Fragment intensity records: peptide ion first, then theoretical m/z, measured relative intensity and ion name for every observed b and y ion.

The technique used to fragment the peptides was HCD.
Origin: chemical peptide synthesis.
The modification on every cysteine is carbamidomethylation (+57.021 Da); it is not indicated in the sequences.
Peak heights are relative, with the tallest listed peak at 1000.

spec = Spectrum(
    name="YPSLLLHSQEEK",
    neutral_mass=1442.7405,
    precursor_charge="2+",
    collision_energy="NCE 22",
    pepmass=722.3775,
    MZ=[147.113, 261.123, 276.155, 348.155, 461.239, 574.324, 592.320, 620.289, 640.846, 649.325, 687.408, 757.348, 824.466, 870.432, 983.516, 1039.557, 1168.600, 1183.632, 1297.642],
    i=[60, 80, 260, 80, 80, 210, 460, 280, 1000, 80, 190, 500, 210, 470, 300, 70, 310, 290, 80],
    assignment=["y1", "b2", "y2", "b3", "b4", "b5", "y10 2+", "y5", "y11 2+", "b11 2+", "b6", "y6", "b7", "y7", "y8", "b9", "b10", "y10", "b11"]
)

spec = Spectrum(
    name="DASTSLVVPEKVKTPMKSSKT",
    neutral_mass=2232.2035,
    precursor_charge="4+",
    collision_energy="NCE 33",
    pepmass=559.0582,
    MZ=[120.066, 187.071, 248.160, 274.103, 335.193, 389.710, 422.225, 440.234, 452.257, 487.610, 504.281, 520.632, 550.320, 553.655, 591.350, 617.863, 620.361, 654.043, 682.384, 683.054, 730.911, 778.413, 780.445, 829.979, 879.460, 886.521, 930.037, 1007.555, 1106.624],
    i=[141, 605, 70, 127, 14, 99, 70, 42, 70, 296, 42, 99, 70, 56, 56, 85, 127, 42, 56, 56, 1000, 155, 380, 282, 70, 99, 127, 42, 28],
    assignment=["y1", "b2", "y2", "b3", "y3", "y7 2+", "y4", "y8 2+", "b13 3+", "y13 3+", "y9 2+", "y14 3+", "y5", "y15 3+", "y16 3+", "y11 2+", "y17 3+", "y18 3+", "y12 2+", "y19 3+", "y13 2+", "y7", "y14 2+", "y15 2+", "y8", "y16 2+", "y17 2+", "y9", "y10"]
)

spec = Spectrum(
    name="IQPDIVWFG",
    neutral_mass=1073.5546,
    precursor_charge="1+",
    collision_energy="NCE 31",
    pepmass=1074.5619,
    MZ=[223.108, 242.150, 454.230, 567.314, 666.382, 833.419, 852.461, 999.530],
    i=[60, 1000, 350, 660, 400, 270, 210, 120],
    assignment=["y2", "b2", "b4", "b5", "b6", "y7", "b7", "b8"]
)

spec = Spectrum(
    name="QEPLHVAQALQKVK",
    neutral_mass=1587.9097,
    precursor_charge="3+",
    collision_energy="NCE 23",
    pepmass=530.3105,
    MZ=[147.113, 258.108, 492.814, 502.335, 561.343, 666.411, 721.909, 730.933, 885.552],
    i=[91, 273, 45, 45, 91, 1000, 45, 45, 45],
    assignment=["y1", "b2", "y9 2+", "y4", "y10 2+", "y12 2+", "b13 2+", "y13 2+", "y8"]
)

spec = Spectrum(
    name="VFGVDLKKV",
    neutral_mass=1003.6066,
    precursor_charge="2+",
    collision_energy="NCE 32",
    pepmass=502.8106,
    MZ=[118.086, 246.181, 247.144, 301.697, 304.166, 351.231, 374.276, 379.742, 444.271, 453.276, 487.360, 602.387, 701.456, 758.477, 887.535, 905.545],
    i=[70, 220, 320, 30, 200, 20, 210, 110, 20, 450, 150, 270, 120, 1000, 40, 460],
    assignment=["y1", "y2", "b2", "y5 2+", "b3", "y6 2+", "y3", "y7 2+", "b8 2+", "y8 2+", "y4", "y5", "y6", "y7", "b8", "y8"]
)

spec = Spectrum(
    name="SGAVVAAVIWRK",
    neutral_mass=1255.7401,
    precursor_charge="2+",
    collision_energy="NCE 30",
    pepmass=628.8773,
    MZ=[145.061, 147.113, 216.098, 315.166, 414.235, 422.264, 471.798, 485.272, 489.293, 521.332, 556.309, 585.361, 602.377, 655.377, 701.446, 772.483, 843.520, 942.588, 1041.657, 1110.642],
    i=[60, 150, 550, 640, 220, 60, 180, 110, 140, 130, 150, 70, 230, 50, 280, 480, 1000, 630, 90, 20],
    assignment=["b2", "y1", "b3", "b4", "b5", "y7 2+", "y8 2+", "b6", "y3", "y9 2+", "b7", "y11 2+", "y4", "b8", "y5", "y6", "y7", "y8", "y9", "b11"]
)

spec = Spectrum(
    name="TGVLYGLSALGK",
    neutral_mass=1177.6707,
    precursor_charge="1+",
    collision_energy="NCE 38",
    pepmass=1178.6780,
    MZ=[147.113, 159.076, 204.134, 258.145, 317.218, 371.229, 388.255, 475.287, 534.292, 588.372, 591.314, 645.393, 704.398, 808.456],
    i=[90, 190, 380, 1000, 290, 160, 150, 260, 60, 50, 80, 130, 30, 50],
    assignment=["y1", "b2", "y2", "b3", "y3", "b4", "y4", "y5", "b5", "y6", "b6", "y7", "b7", "y8"]
)

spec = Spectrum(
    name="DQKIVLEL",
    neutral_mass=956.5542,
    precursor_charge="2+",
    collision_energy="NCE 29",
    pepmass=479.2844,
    MZ=[132.102, 244.093, 261.145, 292.674, 349.216, 372.188, 374.229, 413.737, 421.771, 485.272, 584.340, 697.424, 714.476, 826.467],
    i=[1000, 229, 157, 14, 71, 114, 100, 86, 157, 314, 714, 614, 229, 428],
    assignment=["y1", "b2", "y2", "b5 2+", "b6 2+", "b3", "y3", "b7 2+", "y7 2+", "b4", "b5", "b6", "y6", "b7"]
)